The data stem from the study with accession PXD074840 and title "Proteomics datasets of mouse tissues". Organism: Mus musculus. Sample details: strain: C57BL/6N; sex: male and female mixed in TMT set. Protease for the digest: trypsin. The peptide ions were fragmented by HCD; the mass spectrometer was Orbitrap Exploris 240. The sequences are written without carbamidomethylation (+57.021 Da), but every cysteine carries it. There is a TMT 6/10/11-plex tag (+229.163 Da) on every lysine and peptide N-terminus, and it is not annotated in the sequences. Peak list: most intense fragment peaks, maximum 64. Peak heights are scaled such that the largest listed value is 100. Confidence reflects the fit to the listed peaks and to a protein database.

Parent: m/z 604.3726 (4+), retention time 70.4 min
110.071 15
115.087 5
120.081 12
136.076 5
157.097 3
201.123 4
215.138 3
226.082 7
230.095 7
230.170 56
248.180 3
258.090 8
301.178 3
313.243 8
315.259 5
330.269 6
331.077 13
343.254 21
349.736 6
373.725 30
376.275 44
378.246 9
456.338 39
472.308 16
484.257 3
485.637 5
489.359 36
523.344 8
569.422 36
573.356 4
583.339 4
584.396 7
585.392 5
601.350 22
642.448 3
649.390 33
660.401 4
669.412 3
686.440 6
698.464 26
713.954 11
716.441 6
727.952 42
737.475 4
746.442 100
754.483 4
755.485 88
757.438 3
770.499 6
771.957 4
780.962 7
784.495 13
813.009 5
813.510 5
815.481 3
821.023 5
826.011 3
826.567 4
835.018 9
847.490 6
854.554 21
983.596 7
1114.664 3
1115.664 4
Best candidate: LLLEGVENKLTPCLK
Confidence: 0.99
Mods: only the fixed ones
Elemental formula: C101[13C]12H195N22[15N]3O29S
Theoretical neutral mass: 2413.4587 Da
From protein: Long-chain-fatty-acid--CoA ligase 1 (Acsl1, P41216)
Species: Mus musculus
Ions assigned: 746.44 y4 | 755.49 b5 | 230.17 tag ion | 376.28 y1 | 727.95 b9++ | 456.34 b2 | 489.36 y2 | 569.42 b3 | 649.39 y3 | 373.73 y4++ | 698.46 b4 | 601.35 int. ENK | 854.55 b6 | 343.25 b1 | 472.31 int. NK | 784.50 b10++ | 835.02 b11++ | 258.09 int. PC | 230.10 int. PC-CO | 780.96 y9++ | 983.60 b7 | 847.49 y5 | 716.44 y8++ | 686.44 int. NKLT | 585.39 int. NKL | 315.26 a1 | 583.34 int. ENK-H2O | 737.48 b5-H2O | 771.96 y9-H2O++ | 157.10 int. GV | 215.14 int. LT | 826.01 b11-H2O++